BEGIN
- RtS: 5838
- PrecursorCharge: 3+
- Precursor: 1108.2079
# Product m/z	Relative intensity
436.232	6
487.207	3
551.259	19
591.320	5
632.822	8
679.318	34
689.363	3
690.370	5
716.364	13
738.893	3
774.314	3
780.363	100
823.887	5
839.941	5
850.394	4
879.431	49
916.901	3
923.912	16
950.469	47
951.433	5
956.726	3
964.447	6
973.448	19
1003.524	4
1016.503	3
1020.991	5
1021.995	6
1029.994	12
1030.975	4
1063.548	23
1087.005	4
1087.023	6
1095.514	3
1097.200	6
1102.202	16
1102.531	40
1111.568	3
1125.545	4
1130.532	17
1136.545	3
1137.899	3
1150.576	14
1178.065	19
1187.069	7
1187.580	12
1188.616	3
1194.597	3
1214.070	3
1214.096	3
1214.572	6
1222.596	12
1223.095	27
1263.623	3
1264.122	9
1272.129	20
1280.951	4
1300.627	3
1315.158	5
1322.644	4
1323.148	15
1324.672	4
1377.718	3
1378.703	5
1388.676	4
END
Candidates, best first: {"EKMDVIDLEEDTIDAEVLNSLAVTQDNFR": "confident"}
Mods: none
Calculated mass: 3321.5922 Da
Mass error: +2.9 ppm
Matched intensity: 84%
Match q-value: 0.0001
Precursor neutral mass: 3321.602 Da
Annotated peaks: 436.232 is y3 | 487.207 is DLEE internal | 551.259 is y4 | 632.822 is y11++ | 679.318 is y5 | 689.363 is y12++ | 716.364 is b6 | 738.893 is y13++ | 780.363 is y6 | 823.887 is b14++ | 850.394 is b15-H2O++ | 879.431 is y7 | 923.912 is b16++ | 950.469 is y8 | 964.447 is b17-H2O++ | 973.448 is b17++ | 1003.524 is y18++ | 1020.991 is b18-H2O++ | 1029.994 is b18++ | 1063.548 is y9 | 1087.023 is b19++ | 1102.202 is p-H2O+++ | 1102.531 is p-NH3+++ | 1125.545 is y20++ | 1130.532 is b20++ | 1150.576 is y10 | 1178.065 is b21-H2O++ | 1187.069 is b21++ | 1187.580 is b21++ isotope | 1214.070 is b22-NH3++ | 1214.572 is b22-NH3++ isotope | 1222.596 is b22++ | 1223.095 is b22++ isotope | 1263.623 is b23-NH3++ | 1264.122 is b23-NH3++ isotope | 1272.129 is b23++ | 1322.644 is b24++ | 1377.718 is y12

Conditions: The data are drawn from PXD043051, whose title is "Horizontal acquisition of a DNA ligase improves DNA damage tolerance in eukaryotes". Biological source: Adineta vaga. Sample conditions: material: whole animal soluble protein extract. Digestion protease: trypsin. MS used: timsTOF Pro.